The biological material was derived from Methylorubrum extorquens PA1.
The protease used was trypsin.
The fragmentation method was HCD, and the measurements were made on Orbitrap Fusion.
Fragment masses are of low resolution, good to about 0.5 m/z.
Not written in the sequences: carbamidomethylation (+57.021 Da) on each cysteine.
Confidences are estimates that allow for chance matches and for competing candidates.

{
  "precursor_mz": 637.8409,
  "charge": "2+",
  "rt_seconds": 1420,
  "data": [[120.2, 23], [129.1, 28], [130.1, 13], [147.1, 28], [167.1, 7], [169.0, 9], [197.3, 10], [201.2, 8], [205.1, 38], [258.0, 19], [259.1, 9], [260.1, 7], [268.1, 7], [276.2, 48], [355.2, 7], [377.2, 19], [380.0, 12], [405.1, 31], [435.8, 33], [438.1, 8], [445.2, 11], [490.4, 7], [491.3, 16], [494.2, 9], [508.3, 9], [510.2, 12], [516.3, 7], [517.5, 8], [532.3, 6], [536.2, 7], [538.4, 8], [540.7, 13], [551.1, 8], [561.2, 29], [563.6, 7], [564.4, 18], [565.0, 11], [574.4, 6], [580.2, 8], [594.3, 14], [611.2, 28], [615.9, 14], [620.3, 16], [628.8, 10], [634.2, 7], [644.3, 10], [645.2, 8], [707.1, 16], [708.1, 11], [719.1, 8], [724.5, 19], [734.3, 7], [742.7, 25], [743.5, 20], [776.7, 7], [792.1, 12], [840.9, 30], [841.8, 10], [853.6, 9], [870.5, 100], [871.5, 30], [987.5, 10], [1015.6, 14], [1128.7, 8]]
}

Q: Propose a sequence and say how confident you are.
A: GFAEERPEVLK
Probability: 0.98

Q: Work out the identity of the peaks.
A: [(870.5, "y7"), (276.2, "b3"), (205.1, "b2"), (435.8, "y7++"), (405.1, "b4"), (871.5, "y7 isotope"), (147.1, "y1"), (129.1, "y1-H2O"), (120.2, "F immonium"), (377.2, "a4"), (1015.6, "b9"), (565.0, "b10++"), (628.8, "precursor-H2O++"), (508.3, "b9++"), (1128.7, "b10"), (516.3, "b5-H2O")]

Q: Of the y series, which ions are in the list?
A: y1 and y7.

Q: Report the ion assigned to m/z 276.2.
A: The peak at m/z 276.2 is assigned to b3, which represents the first 3 residues (GFA), charge 1+.